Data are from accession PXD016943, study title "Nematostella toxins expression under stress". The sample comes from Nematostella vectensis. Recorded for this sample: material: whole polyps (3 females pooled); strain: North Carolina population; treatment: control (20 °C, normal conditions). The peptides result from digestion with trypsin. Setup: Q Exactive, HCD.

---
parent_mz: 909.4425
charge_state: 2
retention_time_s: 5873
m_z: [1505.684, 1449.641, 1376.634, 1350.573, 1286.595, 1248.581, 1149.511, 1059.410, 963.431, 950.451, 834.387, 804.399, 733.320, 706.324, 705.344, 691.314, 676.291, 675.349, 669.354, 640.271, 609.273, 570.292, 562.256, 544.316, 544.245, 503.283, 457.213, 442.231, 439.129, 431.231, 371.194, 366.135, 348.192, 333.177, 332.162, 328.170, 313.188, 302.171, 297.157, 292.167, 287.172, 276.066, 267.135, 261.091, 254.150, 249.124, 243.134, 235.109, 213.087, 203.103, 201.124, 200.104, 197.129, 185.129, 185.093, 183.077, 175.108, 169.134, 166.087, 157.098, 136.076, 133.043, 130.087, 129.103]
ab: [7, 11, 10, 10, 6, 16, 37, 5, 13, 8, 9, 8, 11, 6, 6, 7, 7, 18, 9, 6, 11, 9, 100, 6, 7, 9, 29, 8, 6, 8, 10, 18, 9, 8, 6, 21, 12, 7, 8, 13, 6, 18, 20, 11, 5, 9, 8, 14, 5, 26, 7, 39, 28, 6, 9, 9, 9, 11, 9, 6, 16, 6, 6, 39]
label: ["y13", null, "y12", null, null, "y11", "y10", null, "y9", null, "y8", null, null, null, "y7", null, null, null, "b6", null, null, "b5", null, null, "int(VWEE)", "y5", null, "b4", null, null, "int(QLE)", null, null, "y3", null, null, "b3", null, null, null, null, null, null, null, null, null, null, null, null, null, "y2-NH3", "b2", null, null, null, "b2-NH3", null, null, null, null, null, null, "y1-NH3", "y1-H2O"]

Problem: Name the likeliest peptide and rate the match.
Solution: AQLEQVWEESDGLDAK [high]

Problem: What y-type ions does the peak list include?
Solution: y3, y5, y7, y8, y9, y10, y11, y12 and y13.

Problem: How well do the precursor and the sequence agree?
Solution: The mass error is +12.4 ppm, as the calculated m/z is 909.4312.

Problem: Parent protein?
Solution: EF-hand domain-containing protein (NEMVEDRAFT_v1g98857, A7RZI2), residues 214 to 229.

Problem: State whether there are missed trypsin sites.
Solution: It has none.